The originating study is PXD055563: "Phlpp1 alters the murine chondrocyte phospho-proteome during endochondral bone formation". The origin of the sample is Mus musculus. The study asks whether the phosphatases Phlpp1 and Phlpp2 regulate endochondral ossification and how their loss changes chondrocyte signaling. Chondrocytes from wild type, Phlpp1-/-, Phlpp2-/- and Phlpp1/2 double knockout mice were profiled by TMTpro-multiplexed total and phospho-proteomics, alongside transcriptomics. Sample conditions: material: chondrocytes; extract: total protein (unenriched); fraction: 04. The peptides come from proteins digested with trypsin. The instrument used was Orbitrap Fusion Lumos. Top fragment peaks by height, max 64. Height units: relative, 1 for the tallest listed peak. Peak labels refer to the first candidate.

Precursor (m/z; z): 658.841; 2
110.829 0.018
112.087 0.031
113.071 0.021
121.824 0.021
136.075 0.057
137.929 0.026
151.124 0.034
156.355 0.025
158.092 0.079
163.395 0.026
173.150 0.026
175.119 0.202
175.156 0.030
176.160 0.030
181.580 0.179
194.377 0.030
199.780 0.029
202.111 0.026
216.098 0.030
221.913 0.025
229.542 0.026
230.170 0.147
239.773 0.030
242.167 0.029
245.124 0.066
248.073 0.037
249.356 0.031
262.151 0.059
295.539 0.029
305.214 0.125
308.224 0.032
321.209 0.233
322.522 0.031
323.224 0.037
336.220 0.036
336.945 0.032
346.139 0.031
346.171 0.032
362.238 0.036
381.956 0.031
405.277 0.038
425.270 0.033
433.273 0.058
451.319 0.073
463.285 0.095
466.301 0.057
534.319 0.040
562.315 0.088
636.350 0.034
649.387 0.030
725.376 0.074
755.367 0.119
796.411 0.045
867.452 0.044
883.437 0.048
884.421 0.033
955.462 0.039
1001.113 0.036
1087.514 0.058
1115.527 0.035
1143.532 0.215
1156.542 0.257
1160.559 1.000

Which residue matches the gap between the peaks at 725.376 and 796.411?
The step is 71.035; alanine (A) has residue mass 71.037 and matches it.

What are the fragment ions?
175.119 y1 +R
262.151 y2 +S
755.367 y7
433.273 b1 +[+304.2071]-Q
562.315 b2 +E
725.376 b3 +Y
796.411 b4 +A
867.452 b5 +A
158.092 y1-NH3
245.124 y2-NH3
346.171 y3-NH3
405.277 a1
534.319 a2
112.087 imm. R-NH3
136.075 imm. Y
305.214 whole tag

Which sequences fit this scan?
[+304.2071]-QEYAASTSR
ID confidence: confident